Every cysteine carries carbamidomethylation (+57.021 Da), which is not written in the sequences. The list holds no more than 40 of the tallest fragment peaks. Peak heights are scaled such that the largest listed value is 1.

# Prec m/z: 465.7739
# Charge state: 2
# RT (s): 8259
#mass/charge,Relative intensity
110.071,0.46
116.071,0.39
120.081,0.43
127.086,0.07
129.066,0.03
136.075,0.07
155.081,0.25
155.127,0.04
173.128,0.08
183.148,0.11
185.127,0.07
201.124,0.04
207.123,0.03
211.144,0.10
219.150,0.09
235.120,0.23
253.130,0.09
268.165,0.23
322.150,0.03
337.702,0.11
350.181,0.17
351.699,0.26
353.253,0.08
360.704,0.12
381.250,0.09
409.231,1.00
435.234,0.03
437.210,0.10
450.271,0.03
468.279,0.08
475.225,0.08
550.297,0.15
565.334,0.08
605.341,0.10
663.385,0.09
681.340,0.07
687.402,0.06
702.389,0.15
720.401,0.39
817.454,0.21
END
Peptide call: IPGLLSPHP
How sure: very high
Modifications: none
Chemical formula: C44H71N11O11
Bonds covered: 8 of 8
From protein: Fatty acid synthase (FASN, P49327)
Protein's organism: Homo sapiens
Order not shown by the fragments: none
Identified fragments:
- 116.07: y1
- 253.13: y2
- 350.18: y3
- 437.21: y4
- 550.30: y5
- 663.39: y6
- 720.40: y7
- 360.70: y7^2+
- 817.45: y8
- 409.23: y8^2+
- 211.14: b2
- 268.17: b3
- 381.25: b4
- 235.12: y2-H2O
- 702.39: y7-H2O
- 351.70: y7-H2O^2+
- 183.15: a2
- 353.25: a4
- 127.09: int PG-CO
- 155.08: int PG
- 173.13: int LS-CO
- 201.12: int LS
- 322.15: int SPH
- 435.23: int LSPH
- 468.28: int PGLLS
- 565.33: int PGLLSP
- 110.07: immonium H

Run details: Sample origin: Homo sapiens. MS/MS fragmentation: HCD.